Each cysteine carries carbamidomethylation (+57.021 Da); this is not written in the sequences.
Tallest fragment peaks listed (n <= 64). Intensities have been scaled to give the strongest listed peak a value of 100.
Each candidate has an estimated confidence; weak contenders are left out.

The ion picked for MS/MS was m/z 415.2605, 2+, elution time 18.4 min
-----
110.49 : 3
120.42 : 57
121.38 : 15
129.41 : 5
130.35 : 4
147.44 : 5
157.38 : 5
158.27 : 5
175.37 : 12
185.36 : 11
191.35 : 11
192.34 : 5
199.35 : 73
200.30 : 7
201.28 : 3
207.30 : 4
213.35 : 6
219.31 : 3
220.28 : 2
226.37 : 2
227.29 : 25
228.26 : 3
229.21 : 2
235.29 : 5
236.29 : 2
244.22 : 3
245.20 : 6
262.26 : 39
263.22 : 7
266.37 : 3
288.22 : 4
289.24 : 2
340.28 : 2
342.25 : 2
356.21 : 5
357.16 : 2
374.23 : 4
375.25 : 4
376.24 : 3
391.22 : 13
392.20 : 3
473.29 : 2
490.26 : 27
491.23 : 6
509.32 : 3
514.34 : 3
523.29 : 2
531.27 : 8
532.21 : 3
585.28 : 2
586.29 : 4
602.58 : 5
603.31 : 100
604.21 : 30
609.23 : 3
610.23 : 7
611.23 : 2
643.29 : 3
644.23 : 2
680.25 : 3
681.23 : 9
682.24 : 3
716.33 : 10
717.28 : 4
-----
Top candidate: LILVESR
How sure: 90%
Precursor error: -0.5 ppm | Intensity explained: 57% | Cleavages seen: 6 of 6 | Order not shown by the fragments: none
Annotation:
175.37 y1+
199.35 a2+
227.29 b2+
244.22 y2-H2O+
262.26 y2+
340.28 b3+
374.23 y3-NH3+
391.22 y3+
392.20 y3+ 13C
473.29 y4-NH3+
490.26 y4+
491.23 y4+ 13C
585.28 y5-H2O+
603.31 y5+
604.21 y5+ 13C
716.33 y6+
717.28 y6+ 13C

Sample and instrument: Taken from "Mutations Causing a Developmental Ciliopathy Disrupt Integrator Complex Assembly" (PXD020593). The study covers Drosophila melanogaster and Homo sapiens. Digestion protease: trypsin. Tandem mass spectra were obtained on Orbitrap Fusion. Low-resolution MS/MS; allow 0.5 m/z on fragment masses.